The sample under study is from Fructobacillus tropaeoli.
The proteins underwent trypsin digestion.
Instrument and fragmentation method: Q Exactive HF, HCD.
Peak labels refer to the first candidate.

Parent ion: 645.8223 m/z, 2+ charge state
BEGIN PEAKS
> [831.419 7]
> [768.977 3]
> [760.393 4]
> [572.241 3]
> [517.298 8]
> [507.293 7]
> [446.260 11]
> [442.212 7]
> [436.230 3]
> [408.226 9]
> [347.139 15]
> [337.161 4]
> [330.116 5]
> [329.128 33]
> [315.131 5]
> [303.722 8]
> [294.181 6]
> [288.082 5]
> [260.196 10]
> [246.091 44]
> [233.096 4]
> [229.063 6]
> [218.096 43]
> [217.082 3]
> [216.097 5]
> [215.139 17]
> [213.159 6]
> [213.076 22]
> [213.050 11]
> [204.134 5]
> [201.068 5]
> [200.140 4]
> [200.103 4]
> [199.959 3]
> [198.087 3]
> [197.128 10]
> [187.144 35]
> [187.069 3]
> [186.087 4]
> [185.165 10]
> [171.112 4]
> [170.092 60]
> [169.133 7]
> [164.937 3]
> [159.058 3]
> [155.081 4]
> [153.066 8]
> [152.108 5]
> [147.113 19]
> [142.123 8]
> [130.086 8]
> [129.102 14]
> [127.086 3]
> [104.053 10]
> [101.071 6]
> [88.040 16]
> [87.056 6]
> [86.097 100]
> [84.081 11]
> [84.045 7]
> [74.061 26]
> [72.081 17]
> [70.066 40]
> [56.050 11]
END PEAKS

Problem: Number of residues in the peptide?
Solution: Peptide length = 12 residues.

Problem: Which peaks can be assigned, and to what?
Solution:
| m/z | ion |
|---|---|
| 147.113 | y1+ |
| 260.196 | y2+ |
| 446.260 | y4+ |
| 517.298 | y5+ |
| 831.419 | y8+ |
| 246.091 | b2+ |
| 347.139 | b3+ |
| 129.102 | y1-H2O+ |
| 130.086 | y1-NH3+ |
| 229.063 | b2-NH3+ |
| 329.128 | b3-H2O+ |
| 330.116 | b3-NH3+ |
| 442.212 | b4-H2O+ |
| 87.056 | a1+ |
| 218.096 | a2+ |
| 187.069 | internal AD |
| 187.144 | internal TI-CO |
| 197.128 | internal TI-H2O |
| 200.103 | internal QA |
| 215.139 | internal TI |
| 233.096 | internal MT |
| 315.131 | internal ADQ |
| 74.061 | imm T |
| 84.045 | imm E-H2O |
| 84.081 | imm K-NH3 |
| 86.097 | imm L/I |
| 88.040 | imm D |
| 101.071 | imm Q |
| 104.053 | imm M |

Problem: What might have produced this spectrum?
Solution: NMTIADQAGEIK
Probability: 0.99
Alternative assignments: none

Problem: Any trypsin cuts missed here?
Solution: Count: 0.

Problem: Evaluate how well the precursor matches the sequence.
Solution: Error +1.2 ppm vs. calculated m/z 645.8216.

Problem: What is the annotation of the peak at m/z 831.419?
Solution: m/z 831.419 is identified as y8+, representing the last 8 residues (ADQAGEIK), charge 1+.

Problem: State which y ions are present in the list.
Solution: y1, y2, y4, y5 and y8.